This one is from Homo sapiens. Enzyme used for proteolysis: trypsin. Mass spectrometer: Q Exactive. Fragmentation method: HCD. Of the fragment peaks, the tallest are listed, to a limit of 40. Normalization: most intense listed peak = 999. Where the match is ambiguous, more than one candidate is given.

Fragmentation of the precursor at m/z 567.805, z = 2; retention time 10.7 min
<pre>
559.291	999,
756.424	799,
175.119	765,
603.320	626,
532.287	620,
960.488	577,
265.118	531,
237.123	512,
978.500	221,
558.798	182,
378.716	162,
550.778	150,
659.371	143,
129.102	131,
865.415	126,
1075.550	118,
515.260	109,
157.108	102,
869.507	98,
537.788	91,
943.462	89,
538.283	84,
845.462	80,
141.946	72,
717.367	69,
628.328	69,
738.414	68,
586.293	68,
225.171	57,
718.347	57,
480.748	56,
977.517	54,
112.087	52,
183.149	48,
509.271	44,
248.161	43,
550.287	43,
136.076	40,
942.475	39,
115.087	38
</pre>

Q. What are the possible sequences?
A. RLFDANKDR
Est. probability: 99%

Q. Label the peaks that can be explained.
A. 112.087 is R-17 immonium; 157.108 is y1-18; 175.119 is y1; 480.748 is b8^2; 515.260 is b4-17; 532.287 is b4; 558.798 is precursor-18^2; 559.291 is precursor-17^2; 586.293 is b5-17; 603.320 is b5; 717.367 is b6; 718.347 is y6; 845.462 is b7; 865.415 is y7; 942.475 is b8-18; 943.462 is b8-17; 960.488 is b8; 978.500 is y8

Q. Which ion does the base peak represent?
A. Ion: precursor-17^2. m/z: 559.291. Corresponds to the whole peptide after loss of ammonia.

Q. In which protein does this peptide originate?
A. Glucose-6-phosphate isomerase (GPI, P06744), residues 28 to 36.